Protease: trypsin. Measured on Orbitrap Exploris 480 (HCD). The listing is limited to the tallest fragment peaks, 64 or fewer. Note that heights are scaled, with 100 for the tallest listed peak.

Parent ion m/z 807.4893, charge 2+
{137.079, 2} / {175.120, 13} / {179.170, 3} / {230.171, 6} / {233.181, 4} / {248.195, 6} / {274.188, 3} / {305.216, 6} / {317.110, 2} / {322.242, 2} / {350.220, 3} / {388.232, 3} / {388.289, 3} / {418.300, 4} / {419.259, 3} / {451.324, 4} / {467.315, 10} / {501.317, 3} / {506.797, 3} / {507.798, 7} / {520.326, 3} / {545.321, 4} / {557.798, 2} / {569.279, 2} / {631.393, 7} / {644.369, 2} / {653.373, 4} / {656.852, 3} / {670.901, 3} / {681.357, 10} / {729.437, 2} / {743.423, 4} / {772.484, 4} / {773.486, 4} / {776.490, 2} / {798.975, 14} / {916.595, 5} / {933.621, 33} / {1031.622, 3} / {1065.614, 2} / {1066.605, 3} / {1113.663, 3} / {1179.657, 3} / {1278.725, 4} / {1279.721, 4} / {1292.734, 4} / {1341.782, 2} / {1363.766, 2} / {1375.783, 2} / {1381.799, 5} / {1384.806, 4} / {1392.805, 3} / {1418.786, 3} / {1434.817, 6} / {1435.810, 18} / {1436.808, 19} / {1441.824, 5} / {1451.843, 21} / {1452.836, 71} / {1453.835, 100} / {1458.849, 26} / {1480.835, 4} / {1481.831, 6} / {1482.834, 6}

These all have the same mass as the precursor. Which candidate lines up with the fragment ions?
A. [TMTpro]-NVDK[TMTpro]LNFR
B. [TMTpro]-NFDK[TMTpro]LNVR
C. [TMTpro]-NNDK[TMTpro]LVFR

[TMTpro]-NFDK[TMTpro]LNVR (B).

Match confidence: 98%
Ions assigned: y1 175.120, y2 274.188, y3 388.232, y4 501.317, y5 933.621, y5^2 467.315, b1 419.259, b3 681.357, b4 1113.663, b6^2 670.901, y5-NH3 916.595, y6-NH3 1031.622, precursor-NH3^2 798.975, whole tag 305.216